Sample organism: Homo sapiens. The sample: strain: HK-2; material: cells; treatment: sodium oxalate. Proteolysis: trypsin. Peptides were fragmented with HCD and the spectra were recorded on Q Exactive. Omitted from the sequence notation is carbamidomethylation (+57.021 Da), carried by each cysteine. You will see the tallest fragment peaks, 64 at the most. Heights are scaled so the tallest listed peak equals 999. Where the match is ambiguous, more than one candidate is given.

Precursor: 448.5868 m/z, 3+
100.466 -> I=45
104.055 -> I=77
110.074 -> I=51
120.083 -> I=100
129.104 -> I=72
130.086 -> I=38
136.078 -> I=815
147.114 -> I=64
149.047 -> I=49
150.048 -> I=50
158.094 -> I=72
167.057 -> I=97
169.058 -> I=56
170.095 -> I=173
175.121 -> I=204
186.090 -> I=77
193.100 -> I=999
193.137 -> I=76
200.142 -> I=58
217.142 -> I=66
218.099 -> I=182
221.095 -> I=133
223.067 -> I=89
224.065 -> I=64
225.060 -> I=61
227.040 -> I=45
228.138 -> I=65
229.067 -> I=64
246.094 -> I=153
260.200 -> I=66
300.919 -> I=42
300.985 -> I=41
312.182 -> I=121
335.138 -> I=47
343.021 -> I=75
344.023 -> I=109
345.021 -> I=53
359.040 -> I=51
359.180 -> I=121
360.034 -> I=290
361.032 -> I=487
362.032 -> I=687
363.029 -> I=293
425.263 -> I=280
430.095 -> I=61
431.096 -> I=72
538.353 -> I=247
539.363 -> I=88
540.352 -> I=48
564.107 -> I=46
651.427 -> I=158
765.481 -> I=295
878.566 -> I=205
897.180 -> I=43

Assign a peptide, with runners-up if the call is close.
GYNMLNLLIHR - almost certain, 99%

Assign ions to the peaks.
193.100  a_2
136.078  Y immonium
765.481  y_6
425.263  y_3
538.353  y_4
878.566  y_7
175.121  y_1
218.099  internal NM-CO
246.094  internal NM
221.095  b_2
359.180  internal NML
312.182  y_2
104.055  M immonium
158.094  y_1-NH3
228.138  internal LN
200.142  internal LN-CO
110.074  H immonium
335.138  b_3

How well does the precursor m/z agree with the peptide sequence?
The theoretical value, m/z 448.5799, yields a relative error of +15.3 ppm.

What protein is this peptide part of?
Pre-mRNA-processing-splicing factor 8 (PRPF8, Q6P2Q9), residues 500 to 510.

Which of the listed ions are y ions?
y1, y2, y3, y4, y6 and y7.

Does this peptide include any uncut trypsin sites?
No, none.